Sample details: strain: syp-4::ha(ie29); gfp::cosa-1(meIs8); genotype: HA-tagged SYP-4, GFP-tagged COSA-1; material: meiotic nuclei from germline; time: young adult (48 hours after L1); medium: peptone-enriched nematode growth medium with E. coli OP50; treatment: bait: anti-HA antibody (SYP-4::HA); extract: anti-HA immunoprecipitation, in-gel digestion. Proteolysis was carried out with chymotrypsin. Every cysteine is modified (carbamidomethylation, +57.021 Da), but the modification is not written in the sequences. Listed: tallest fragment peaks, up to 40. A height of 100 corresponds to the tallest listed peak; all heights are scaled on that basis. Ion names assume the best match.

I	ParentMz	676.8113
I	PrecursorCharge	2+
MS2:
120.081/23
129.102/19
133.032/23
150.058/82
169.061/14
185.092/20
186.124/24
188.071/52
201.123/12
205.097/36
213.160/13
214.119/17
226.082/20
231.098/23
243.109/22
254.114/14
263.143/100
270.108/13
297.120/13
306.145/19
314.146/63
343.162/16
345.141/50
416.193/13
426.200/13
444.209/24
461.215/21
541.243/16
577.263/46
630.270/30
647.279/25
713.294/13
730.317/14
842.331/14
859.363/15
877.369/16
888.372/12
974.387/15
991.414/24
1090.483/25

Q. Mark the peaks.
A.
- y1, 150.058
- y2, 263.143
- b3, 314.146
- b4, 461.215
- b6, 647.279
- b8, 877.369
- b9, 991.414
- b10, 1090.483
- b2-NH3, 169.061
- b3-NH3, 297.120
- b7-H2O, 730.317
- b8-H2O, 859.363
- b9-NH3, 974.387
- internal NV-CO, 186.124
- internal FG, 205.097
- internal VL, 213.160
- internal NV, 214.119
- internal ET, 231.098
- internal NQ, 243.109
- internal ENV, 343.162
- internal TEN, 345.141
- internal TENV, 444.209
- F immonium, 120.081

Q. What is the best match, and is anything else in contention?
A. ANQFGETENVLM
Match confidence: 99%
Other contenders: none close

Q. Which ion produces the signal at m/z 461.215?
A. m/z 461.215 is due to b4, that is, the first 4 residues (ANQF), charge 1+.

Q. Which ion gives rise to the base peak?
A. m/z 263.143 is labelled y2, which refers to the last 2 residues (LM), charge 1+.

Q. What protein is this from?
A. Lupus La protein (ssb-1, O01806), residues 130 to 141.